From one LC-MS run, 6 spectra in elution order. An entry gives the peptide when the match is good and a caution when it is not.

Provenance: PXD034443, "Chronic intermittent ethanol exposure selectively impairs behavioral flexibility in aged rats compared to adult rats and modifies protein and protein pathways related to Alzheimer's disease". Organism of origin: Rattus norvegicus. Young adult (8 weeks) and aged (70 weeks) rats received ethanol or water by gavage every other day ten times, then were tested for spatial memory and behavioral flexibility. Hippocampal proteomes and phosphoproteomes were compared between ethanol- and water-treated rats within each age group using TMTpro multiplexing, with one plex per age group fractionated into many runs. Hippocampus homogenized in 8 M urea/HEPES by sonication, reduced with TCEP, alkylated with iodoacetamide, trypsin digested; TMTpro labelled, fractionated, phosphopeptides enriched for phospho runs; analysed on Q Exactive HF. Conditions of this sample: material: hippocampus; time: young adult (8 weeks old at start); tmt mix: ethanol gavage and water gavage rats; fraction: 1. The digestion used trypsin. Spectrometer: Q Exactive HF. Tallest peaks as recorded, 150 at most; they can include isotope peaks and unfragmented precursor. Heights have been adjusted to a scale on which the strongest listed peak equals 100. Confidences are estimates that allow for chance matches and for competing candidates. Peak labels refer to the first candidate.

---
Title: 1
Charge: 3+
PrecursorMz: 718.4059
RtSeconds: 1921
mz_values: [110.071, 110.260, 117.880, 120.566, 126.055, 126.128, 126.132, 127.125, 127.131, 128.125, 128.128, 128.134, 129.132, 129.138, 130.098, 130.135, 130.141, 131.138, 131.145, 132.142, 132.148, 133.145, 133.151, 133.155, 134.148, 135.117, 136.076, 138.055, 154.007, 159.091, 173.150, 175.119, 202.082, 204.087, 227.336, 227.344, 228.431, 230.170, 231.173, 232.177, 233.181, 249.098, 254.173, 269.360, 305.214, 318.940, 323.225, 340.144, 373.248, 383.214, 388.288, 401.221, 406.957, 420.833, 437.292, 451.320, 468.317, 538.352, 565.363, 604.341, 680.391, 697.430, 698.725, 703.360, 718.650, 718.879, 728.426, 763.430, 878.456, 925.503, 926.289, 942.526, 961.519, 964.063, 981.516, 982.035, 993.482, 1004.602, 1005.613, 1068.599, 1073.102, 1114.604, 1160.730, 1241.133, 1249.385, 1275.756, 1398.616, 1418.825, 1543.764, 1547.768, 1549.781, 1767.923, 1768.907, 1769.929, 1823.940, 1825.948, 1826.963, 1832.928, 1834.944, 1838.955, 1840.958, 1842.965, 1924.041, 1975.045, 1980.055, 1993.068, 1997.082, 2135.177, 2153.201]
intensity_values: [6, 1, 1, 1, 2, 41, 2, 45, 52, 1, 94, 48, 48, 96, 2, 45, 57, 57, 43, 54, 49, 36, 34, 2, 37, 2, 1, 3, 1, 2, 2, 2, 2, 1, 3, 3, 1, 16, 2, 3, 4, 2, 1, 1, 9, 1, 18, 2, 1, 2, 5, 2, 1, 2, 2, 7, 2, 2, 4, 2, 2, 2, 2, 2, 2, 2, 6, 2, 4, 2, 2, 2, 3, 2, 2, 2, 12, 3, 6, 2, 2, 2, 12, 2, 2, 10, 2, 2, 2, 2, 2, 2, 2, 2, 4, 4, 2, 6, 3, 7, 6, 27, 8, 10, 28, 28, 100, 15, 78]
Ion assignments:
451.320	y1 +K(tmtpro)
565.363	y2 +N
728.426	y3 +Y
1160.730	y4 +K(tmtpro)
1275.756	y5 +D
680.391	y9^3
202.082	b2 +NS
763.430	b4 +EK(tmtpro)
878.456	b5 +D
993.482	b6 +D
2153.201	precursor
136.076	imm(Y)
305.214	whole tag
126.128	reporter ion
126.132	reporter ion
127.125	reporter ion
127.131	reporter ion
128.125	reporter ion
128.128	reporter ion
128.134	reporter ion
129.132	reporter ion
129.138	reporter ion
130.135	reporter ion
130.141	reporter ion
131.138	reporter ion
131.145	reporter ion
132.142	reporter ion
132.148	reporter ion
133.145	reporter ion
133.151	reporter ion
133.155	reporter ion
134.148	reporter ion
Shortlist: {"NSEK(tmtpro)DDK(tmtpro)YNK(tmtpro)": "fairly confident, 90%"}
PTMs: a TMTpro tag on K4, a TMTpro tag on K7 and a TMTpro tag on K10
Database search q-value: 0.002
From protein: Peptidyl-prolyl cis-trans isomerase G (Ppig, O55035)
Measured neutral mass: 2152.196 Da
Order not shown by the fragments: E3-K4

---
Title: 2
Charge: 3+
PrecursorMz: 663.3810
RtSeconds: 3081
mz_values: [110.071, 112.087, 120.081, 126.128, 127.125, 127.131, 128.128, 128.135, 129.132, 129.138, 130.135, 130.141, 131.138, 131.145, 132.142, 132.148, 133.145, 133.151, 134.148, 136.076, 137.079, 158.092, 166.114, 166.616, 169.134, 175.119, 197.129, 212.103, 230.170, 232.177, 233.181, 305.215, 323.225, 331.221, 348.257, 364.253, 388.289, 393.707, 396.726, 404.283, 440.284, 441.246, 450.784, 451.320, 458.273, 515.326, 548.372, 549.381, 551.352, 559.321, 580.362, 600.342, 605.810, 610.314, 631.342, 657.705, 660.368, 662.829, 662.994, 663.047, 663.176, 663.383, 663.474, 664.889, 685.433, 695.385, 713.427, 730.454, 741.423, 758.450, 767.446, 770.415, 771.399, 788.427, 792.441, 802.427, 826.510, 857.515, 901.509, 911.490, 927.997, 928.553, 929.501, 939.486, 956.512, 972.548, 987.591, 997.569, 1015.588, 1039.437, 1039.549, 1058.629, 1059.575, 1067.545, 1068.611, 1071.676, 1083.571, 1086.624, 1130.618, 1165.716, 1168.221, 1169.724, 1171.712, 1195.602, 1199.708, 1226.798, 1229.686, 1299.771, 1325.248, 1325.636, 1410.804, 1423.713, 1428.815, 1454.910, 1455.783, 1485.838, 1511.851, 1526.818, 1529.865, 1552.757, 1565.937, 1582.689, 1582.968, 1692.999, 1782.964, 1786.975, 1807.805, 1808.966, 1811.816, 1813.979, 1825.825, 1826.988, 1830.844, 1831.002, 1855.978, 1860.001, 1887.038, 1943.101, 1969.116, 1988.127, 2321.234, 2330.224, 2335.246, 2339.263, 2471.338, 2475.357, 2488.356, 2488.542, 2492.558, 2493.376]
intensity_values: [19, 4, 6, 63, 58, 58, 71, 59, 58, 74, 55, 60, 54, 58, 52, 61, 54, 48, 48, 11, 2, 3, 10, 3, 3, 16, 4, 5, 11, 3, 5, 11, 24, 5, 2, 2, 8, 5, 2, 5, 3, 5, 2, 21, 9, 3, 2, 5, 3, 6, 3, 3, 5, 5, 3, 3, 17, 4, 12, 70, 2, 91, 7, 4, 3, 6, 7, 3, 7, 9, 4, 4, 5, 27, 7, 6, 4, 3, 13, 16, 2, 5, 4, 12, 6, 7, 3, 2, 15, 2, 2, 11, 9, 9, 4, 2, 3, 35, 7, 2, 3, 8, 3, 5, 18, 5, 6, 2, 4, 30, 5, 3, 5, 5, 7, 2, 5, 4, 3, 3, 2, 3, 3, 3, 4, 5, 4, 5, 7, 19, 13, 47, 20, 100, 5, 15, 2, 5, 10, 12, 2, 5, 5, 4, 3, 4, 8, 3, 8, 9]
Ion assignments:
175.119	y1 +R
458.273	y4 +PVS
559.321	y5 +T
660.368	y6 +T
788.427	y7 +Q
901.509	y8 +I
972.548	y9 +A
1059.575	y10 +S
1130.618	y11 +A
1229.686	y12 +V
1455.783	y14 +PE
1526.818	y15 +A
758.450	b4
857.515	b5 +V
928.553	b6 +A
1015.588	b7 +S
1086.624	b8 +A
1199.708	b9 +I
1428.815	b11 +QT
1529.865	b12 +T
158.092	y1-NH3
441.246	y4-NH3
770.415	y7-H2O
771.399	y7-NH3
515.326	b2-NH3
741.423	b4-NH3
997.569	b7-H2O
1068.611	b8-H2O
1410.804	b11-H2O
1511.851	b12-H2O
730.454	a4
987.591	a7
1058.629	a8
1171.712	a9
663.047	precursor^3
112.087	imm(R-NH3)
305.215	whole tag
126.128	reporter ion
127.125	reporter ion
127.131	reporter ion
128.128	reporter ion
128.135	reporter ion
129.132	reporter ion
129.138	reporter ion
130.135	reporter ion
130.141	reporter ion
131.138	reporter ion
131.145	reporter ion
132.142	reporter ion
132.148	reporter ion
133.145	reporter ion
133.151	reporter ion
134.148	reporter ion
663.383	precursor^3 M+1
Shortlist: {"(tmtpro)-RAPEVASAIQTTPVSR picked at isotope +1": "confident, 99%"}
PTMs: a TMTpro tag on the N-terminus
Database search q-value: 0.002
From protein: Pro-interleukin-16 (Il16, A0A8I6AF93)
Measured neutral mass: 1987.121 Da (M+1 peak)
Order not shown by the fragments: P3-E4, P13-S15

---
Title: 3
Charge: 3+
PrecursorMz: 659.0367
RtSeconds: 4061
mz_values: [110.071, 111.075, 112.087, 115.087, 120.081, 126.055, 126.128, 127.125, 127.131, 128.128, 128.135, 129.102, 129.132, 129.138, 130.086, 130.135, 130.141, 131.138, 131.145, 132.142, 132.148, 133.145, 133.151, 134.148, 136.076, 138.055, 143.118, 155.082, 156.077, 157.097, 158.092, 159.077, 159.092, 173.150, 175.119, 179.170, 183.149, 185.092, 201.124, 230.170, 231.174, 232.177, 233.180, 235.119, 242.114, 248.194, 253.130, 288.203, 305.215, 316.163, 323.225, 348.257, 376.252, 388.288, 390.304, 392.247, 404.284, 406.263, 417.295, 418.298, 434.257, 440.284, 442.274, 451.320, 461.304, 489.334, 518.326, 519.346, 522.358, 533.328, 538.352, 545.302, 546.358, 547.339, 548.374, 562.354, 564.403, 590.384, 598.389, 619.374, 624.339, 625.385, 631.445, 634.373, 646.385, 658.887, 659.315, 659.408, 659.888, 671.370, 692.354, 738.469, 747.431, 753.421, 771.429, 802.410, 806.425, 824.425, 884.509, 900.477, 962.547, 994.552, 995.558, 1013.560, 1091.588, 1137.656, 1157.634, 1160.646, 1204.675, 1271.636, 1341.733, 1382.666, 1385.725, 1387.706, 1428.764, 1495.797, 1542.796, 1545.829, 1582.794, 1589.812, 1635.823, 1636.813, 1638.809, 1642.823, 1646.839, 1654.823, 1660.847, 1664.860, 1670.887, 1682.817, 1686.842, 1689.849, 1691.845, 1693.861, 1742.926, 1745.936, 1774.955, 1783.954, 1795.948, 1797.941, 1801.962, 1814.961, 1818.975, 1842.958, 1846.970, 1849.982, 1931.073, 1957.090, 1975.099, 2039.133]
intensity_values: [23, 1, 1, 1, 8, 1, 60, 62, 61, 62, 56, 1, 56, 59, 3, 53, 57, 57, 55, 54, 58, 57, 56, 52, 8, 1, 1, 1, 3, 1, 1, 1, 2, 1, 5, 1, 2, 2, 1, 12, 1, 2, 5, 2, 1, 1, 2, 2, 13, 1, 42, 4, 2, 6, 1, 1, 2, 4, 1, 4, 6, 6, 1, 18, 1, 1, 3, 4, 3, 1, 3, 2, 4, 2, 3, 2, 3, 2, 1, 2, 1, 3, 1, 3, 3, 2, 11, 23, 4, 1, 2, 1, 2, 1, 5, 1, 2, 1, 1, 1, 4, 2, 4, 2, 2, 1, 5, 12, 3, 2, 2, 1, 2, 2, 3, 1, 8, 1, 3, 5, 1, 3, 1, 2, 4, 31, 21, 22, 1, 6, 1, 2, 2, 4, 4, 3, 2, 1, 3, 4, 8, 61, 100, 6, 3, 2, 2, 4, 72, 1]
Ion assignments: no assignments
Shortlist: unknown
Measured neutral mass: 1974.088 Da

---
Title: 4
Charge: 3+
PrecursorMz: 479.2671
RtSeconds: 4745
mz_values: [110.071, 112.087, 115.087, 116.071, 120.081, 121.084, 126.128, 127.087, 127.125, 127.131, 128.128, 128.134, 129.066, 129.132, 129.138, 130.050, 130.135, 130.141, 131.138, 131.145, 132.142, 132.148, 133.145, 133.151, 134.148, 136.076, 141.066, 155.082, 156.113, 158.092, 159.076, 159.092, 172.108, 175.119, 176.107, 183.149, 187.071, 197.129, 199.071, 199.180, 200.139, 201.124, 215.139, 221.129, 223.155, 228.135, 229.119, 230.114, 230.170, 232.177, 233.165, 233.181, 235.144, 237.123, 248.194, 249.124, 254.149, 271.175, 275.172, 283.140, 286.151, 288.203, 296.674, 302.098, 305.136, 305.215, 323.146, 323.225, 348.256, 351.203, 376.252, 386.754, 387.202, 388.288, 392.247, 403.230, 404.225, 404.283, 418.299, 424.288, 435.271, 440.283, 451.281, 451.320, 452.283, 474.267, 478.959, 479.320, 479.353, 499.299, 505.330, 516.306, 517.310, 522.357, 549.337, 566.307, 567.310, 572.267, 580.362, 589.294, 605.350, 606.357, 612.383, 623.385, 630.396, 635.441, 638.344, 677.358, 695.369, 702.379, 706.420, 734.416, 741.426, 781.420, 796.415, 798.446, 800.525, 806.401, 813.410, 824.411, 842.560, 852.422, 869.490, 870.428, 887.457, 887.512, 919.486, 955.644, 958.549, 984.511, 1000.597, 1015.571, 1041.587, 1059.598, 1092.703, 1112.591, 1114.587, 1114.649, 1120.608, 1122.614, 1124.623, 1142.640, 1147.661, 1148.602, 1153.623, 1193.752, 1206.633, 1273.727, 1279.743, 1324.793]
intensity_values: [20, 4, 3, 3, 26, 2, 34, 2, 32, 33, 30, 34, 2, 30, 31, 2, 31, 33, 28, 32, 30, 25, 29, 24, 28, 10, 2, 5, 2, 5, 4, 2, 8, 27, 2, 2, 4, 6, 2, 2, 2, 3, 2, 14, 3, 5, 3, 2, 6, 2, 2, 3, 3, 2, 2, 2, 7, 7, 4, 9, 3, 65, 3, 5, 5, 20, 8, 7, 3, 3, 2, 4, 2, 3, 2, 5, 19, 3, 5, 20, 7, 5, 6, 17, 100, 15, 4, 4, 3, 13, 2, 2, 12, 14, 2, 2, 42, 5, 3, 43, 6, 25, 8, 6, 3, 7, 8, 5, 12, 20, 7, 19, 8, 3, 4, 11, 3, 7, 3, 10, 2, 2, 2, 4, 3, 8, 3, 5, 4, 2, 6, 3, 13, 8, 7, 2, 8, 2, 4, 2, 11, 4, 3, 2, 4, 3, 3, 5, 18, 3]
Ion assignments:
175.119	y1 +R
404.225	y3 +TQ
517.310	y4 +I
630.396	y5 +L
741.426	y6 +E(-h2o)
798.446	y7 +G
869.490	y8 +A
984.511	y9 +D
452.283	b1 +(tmtpro)-F
567.310	b2 +D
638.344	b3 +A
695.369	b4 +G
806.401	b5 +E(-h2o)
919.486	b6 +L
158.092	y1-NH3
286.151	y2-NH3
387.202	y3-NH3
499.299	y4-H2O
612.383	y5-H2O
781.420	y7-NH3
677.358	b4-H2O
424.288	a1
112.087	imm(R-NH3)
120.081	imm(F)
305.215	whole tag
126.128	reporter ion
127.125	reporter ion
127.131	reporter ion
128.128	reporter ion
128.134	reporter ion
129.132	reporter ion
129.138	reporter ion
130.135	reporter ion
130.141	reporter ion
131.138	reporter ion
131.145	reporter ion
132.142	reporter ion
132.148	reporter ion
133.145	reporter ion
133.151	reporter ion
134.148	reporter ion
121.084	imm(F) M+1
Shortlist: {"(tmtpro)-FDAGE(-h2o)LITQR": "leaning, 80%"}
Measured neutral mass: 1434.779 Da

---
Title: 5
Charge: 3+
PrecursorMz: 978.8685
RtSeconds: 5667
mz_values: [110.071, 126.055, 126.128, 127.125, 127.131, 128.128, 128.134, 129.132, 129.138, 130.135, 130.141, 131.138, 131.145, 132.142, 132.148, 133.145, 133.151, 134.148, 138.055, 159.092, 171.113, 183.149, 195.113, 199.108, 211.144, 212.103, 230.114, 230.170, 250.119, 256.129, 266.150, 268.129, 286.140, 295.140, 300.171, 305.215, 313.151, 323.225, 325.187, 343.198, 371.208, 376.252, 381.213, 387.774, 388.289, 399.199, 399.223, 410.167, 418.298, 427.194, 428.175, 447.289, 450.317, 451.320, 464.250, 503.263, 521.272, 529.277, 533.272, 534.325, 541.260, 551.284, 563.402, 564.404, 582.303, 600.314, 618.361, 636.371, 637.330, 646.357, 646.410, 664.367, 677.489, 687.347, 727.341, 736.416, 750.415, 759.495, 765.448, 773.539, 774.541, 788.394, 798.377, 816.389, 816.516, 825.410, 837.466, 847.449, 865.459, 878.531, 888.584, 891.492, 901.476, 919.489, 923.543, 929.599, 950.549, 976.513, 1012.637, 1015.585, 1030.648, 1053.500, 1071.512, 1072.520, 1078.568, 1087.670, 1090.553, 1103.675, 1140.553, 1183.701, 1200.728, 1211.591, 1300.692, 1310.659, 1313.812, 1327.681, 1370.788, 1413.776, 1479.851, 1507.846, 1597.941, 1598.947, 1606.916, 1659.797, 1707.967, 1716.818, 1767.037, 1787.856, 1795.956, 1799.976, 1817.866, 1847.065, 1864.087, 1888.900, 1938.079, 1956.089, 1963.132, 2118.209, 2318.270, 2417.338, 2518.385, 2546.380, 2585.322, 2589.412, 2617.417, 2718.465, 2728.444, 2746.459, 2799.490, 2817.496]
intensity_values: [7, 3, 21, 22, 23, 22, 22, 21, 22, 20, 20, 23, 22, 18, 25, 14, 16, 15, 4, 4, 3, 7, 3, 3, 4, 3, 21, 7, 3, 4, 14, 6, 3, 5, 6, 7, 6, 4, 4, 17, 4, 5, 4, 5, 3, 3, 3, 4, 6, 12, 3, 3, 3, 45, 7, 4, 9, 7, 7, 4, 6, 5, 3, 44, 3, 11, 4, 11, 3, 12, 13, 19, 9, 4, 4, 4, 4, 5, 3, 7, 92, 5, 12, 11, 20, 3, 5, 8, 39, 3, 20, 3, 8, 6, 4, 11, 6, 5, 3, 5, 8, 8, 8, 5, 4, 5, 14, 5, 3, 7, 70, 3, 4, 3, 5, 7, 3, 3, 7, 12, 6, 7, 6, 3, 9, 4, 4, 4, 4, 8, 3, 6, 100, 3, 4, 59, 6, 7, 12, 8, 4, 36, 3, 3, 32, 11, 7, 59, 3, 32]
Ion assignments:
451.320	y1 +K(tmtpro)
564.404	y2 +L
677.489	y3 +I
774.541	y4 +P
387.774	y4^2
888.584	y5 +N
1103.675	y7 +SQ
1200.728	y8 +P
1313.812	y9 +L
1598.947	y12 +PTS
1767.037	y14 +PA
1864.087	y15 +P
230.114	b2 +TQ
343.198	b3 +L
529.277	b4 +W
600.314	b5 +A
687.347	b6 +S
816.389	b7 +E
1071.512	b10 +PGT
1183.701	y8-NH3
1847.065	y15-NH3
923.543	y15-H2O^2
2318.270	y20-NH3
212.103	b2-H2O
325.187	b3-H2O
582.303	b5-H2O
798.377	b7-H2O
1053.500	b10-H2O
788.394	a7
171.113	internal TP-CO
183.149	internal LP-CO
195.113	internal PP
199.108	internal TP
211.144	internal LP
256.129	internal PGT
266.150	internal PPA
268.129	internal PTS-H2O
286.140	internal PTS
295.140	internal PSQ-H2O
300.171	internal LW
313.151	internal PSQ
371.208	internal LWA
399.223	internal PTSL
427.194	internal PSQN
464.250	internal PPAPT
521.272	internal PGTPPA
551.284	internal PPAPTS
637.330	internal PSQNPI
159.092	imm(W)
305.215	whole tag
126.128	reporter ion
127.125	reporter ion
127.131	reporter ion
128.128	reporter ion
128.134	reporter ion
129.132	reporter ion
129.138	reporter ion
130.135	reporter ion
130.141	reporter ion
131.138	reporter ion
131.145	reporter ion
132.142	reporter ion
132.148	reporter ion
133.145	reporter ion
133.151	reporter ion
134.148	reporter ion
1072.520	b10 M+1
Shortlist: {"TQLWASEPGTPPAPTSLPSQNPILK(tmtpro)": "confident, 99%"}
PTMs: a TMTpro tag on K25
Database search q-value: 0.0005
From protein: Arsenite-resistance protein 2 (Srrt, A0A8I6AM26)
Measured neutral mass: 2933.584 Da
Order not shown by the fragments: T1-Q2, P8-T10, P12-A13, P14-S16, S19-Q20

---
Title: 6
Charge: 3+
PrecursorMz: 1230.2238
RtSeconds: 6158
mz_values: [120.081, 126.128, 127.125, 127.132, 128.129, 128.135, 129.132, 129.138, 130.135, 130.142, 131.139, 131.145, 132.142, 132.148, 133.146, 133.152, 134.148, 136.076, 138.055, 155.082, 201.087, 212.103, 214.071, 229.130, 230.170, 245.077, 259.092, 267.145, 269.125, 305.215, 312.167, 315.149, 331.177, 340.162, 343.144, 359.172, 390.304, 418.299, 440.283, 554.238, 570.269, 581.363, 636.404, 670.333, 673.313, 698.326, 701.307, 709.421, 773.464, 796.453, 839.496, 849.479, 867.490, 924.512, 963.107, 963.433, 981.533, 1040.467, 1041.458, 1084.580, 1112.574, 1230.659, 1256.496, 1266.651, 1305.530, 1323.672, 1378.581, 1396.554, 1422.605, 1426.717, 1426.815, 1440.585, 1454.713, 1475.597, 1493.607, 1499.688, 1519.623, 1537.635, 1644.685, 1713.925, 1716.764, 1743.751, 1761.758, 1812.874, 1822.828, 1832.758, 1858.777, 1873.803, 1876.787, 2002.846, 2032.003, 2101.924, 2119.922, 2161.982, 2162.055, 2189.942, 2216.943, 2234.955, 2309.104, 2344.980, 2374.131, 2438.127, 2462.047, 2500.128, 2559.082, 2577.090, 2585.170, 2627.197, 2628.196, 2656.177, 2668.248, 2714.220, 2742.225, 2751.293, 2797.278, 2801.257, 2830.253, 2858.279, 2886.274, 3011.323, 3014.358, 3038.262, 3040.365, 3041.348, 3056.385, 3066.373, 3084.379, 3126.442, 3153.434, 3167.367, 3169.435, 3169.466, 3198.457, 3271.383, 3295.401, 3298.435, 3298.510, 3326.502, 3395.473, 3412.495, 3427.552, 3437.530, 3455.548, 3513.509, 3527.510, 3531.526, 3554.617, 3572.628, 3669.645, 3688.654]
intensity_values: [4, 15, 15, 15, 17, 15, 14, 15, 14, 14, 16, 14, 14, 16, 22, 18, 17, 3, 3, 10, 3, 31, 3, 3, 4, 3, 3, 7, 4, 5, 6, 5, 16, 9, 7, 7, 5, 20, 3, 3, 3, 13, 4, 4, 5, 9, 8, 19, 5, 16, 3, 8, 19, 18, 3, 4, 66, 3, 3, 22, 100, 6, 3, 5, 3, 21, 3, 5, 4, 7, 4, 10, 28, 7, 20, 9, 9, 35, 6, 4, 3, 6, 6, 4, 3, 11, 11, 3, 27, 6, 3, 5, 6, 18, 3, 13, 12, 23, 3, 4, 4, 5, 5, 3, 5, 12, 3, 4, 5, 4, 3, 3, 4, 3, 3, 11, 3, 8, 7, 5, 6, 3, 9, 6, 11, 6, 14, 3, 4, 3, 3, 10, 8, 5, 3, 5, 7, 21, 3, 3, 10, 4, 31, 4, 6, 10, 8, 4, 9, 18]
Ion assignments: no assignments
Shortlist: no reliable match
Measured neutral mass: 3687.650 Da